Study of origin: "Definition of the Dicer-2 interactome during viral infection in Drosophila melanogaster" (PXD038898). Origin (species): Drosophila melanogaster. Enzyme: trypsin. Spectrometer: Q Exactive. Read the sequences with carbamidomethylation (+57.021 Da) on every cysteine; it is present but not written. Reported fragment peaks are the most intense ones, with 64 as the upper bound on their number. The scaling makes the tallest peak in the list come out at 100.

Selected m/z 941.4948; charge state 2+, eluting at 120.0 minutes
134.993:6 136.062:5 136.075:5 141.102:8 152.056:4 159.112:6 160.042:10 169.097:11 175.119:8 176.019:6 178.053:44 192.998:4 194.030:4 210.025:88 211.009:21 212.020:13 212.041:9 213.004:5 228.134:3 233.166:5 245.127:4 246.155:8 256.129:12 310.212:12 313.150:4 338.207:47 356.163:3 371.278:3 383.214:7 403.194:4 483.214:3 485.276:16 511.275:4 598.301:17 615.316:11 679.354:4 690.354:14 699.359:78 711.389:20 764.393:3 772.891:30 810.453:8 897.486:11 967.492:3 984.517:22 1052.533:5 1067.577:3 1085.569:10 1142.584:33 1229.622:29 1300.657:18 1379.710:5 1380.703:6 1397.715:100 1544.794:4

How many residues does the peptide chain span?
Length: 18 residues.

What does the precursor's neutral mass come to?
The calculation (m/z − 1.00728) × 2 returns 1880.975 Da.

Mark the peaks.
- 175.119: y1 +R
- 246.155: y2 +A
- 383.214: y3 +H
- 511.275: y4 +Q
- 598.301: y5 +S
- 711.389: y6 +L
- 810.453: y7 +V
- 897.486: y8 +S
- 984.517: y9 +S
- 1085.569: y10 +T
- 1142.584: y11 +G
- 1229.622: y12 +S
- 615.316: y12 2+
- 1300.657: y13 +A
- 1397.715: y14 +P
- 699.359: y14 2+
- 1544.794: y15 +F
- 772.891: y15 2+
- 338.207: b3 +[Gln->pyro-Glu]-QII
- 485.276: b4 +F
- 1379.710: y14-H2O
- 1380.703: y14-NH3
- 690.354: y14-H2O 2+
- 967.492: b10-H2O
- 310.212: a3
- 141.102: internal PA-CO
- 169.097: internal PA
- 245.127: internal FP
- 256.129: internal PAS
- 313.150: internal PASG
- 403.194: internal FPAS

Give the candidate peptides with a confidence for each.
[Gln->pyro-Glu]-QIIFPASGTSSVLSQHAR - high

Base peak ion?
What appears at m/z 1397.715 is y14, namely the last 14 residues (PASGTSSVLSQHAR), charge 1+.